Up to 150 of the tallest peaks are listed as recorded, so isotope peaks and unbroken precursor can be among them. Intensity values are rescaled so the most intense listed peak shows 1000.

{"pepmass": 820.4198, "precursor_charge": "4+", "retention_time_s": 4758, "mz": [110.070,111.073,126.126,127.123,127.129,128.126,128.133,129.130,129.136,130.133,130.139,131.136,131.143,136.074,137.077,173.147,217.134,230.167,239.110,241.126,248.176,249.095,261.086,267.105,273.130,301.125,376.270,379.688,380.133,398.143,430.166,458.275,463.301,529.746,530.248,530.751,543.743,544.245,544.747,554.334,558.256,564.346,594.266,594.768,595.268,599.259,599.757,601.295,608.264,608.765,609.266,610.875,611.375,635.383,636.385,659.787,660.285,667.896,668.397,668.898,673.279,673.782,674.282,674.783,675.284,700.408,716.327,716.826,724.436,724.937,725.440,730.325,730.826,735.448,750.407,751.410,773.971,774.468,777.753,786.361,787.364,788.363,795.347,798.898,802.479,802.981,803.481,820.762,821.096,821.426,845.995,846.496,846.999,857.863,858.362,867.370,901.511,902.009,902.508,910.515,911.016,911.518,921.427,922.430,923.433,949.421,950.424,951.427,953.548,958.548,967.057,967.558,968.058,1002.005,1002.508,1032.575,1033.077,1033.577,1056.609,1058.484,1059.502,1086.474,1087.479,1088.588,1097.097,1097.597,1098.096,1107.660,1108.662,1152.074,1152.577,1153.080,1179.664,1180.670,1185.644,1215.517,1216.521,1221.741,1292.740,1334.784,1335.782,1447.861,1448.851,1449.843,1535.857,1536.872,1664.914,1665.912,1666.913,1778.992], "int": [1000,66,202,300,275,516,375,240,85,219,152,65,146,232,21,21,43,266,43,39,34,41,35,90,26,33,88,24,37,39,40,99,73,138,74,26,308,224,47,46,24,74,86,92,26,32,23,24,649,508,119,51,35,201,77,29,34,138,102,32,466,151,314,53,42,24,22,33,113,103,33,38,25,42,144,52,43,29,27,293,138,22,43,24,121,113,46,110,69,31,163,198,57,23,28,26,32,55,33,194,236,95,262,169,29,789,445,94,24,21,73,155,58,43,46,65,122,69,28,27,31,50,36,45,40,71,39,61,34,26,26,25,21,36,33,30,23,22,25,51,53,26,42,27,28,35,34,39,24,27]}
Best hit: TREGNDLYHEMIESGVINLK[TMT6plex]DATSK[TMT6plex], firm, 99%
Modifications: a TMT 6/10/11-plex tag on K20 and a TMT 6/10/11-plex tag on K25
Calculated monoisotopic mass: 3277.7018 Da
Precursor mass error: -15.8 ppm
Bond coverage: 20 of 24
Protein: ATP synthase F(1) complex catalytic subunit beta, mitochondrial (Atp5f1b, P56480)
Position in protein: 240-264
Organism: Mus musculus
Measured neutral mass: 3277.650 Da
Order not shown by the fragments: T1-N5
Explained peaks: H immonium (110.070), b8 (949.421), b10^2 (608.264), reporter (128.126), b10^2 isotope (608.765), b6 (673.279), b8 isotope (950.424), reporter (128.133), b6 isotope (674.282), b9^2 (543.743), reporter (127.123), b7 (786.361), reporter (127.129), cleaved tag (230.167), a8 (921.427), reporter (129.130), y13^2 isotope (911.016), Y immonium (136.074), b9^2 isotope (544.245), reporter (130.133), reporter (126.126), y4 (635.383), y12^2 isotope (846.496), y13^2 (910.515), a8 isotope (922.430), y12^2 (845.995), y14^2 isotope (967.558), reporter (130.139), reporter (131.143), y5 (750.407), y8^2 (667.896), b7 isotope (787.364), y15^2 isotope (1033.077), y11^2 (802.479), b10^2 2nd isotope (609.266), y9^2 (724.436), y11^2 isotope (802.981), y9^2 isotope (724.937), y8^2 isotope (668.397), y13^2 2nd isotope (911.518), b8 2nd isotope (951.427), internal HE (267.105), y1 (376.270), reporter (129.136), y4 isotope (636.385), y3 (564.346), y2 (463.301), y14^2 (967.057), y16^2 isotope (1097.597), y15^2 2nd isotope (1033.577), H immonium isotope (111.073), reporter (131.136), y15^2 (1032.575), y6 (1107.660), y14^2 2nd isotope (968.058), y12^2 2nd isotope (846.999), y13-NH3^2 (902.009), y8 isotope (1335.782), y5 isotope (751.410), y8 (1334.784), y7^2 (610.875), b9 (1086.474), b9^2 2nd isotope (544.747), y11^2 2nd isotope (803.481), y6^2 (554.334), y16-NH3^2 (1088.588), y10^2 (773.971), internal HE-CO (239.110), b6 2nd isotope (675.284), internal HE-H2O (249.095), y16^2 (1097.097), internal YHE (430.166), y16^2 2nd isotope (1098.096), b2-NH3 (241.126), internal HEM (398.143), b12^2 (730.325), internal HEM-H2O (380.133), b9 isotope (1087.479), y7^2 isotope (611.375), internal EM (261.086), y6 isotope (1108.662), y9^2 2nd isotope (725.440), y13-NH3^2 isotope (902.508), internal YH (301.125), y13-H2O^2 (901.511), b10-H2O^2 (599.259), y8^2 2nd isotope (668.898), b10 (1215.517), a8 2nd isotope (923.433), y10^2 isotope (774.468), b15-NH3^2 (858.362), a9 (1058.484), internal YH-CO (273.130), y9 (1447.861), b12^2 isotope (730.826), b5 (558.256), internal NLK[TMT6plex]D (700.408), b10-H2O^2 isotope (599.757), b10 isotope (1216.521), b15-H2O^2 (857.863), b7 2nd isotope (788.363), y14-NH3^2 (958.548), Y immonium isotope (137.077)

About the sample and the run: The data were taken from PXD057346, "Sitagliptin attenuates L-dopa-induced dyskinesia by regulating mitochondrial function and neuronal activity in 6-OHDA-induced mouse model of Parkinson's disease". The analysed material came from Mus musculus. The protease here was trypsin. Precursors were fragmented using HCD; instrument: Orbitrap Exploris 240.